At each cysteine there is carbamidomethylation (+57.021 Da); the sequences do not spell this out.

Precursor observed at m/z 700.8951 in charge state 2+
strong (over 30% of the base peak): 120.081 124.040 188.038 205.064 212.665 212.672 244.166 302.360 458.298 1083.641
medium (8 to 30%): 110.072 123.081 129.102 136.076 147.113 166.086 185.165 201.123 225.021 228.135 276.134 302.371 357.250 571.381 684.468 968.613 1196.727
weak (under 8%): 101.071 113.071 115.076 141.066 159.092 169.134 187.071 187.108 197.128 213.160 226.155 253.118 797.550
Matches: {"GM[Oxidation]IDGNLLITLPK": "99%"}
Theoretical neutral mass: 1399.7745 Da; Error: +0.8 ppm; Share of listed intensity explained: 37%; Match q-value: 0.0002; Termini: one end was not made by the enzyme
Identified fragments:
129.10 → y1-H2O+
141.07 → b2-CH4SO+
147.11 → y1+
205.06 → b2+
226.16 → y2-H2O+
244.17 → y2+
357.25 → y3+
458.30 → y4+
571.38 → y5+
684.47 → y6+
797.55 → y7+
968.61 → y9+
1083.64 → y10+
1196.73 → y11+

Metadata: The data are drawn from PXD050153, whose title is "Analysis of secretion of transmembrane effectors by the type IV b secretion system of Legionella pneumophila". Source organism: Legionella pneumophila. Protein cleavage by trypsin. The peptide ions were fragmented by HCD; the mass spectrometer was Q Exactive.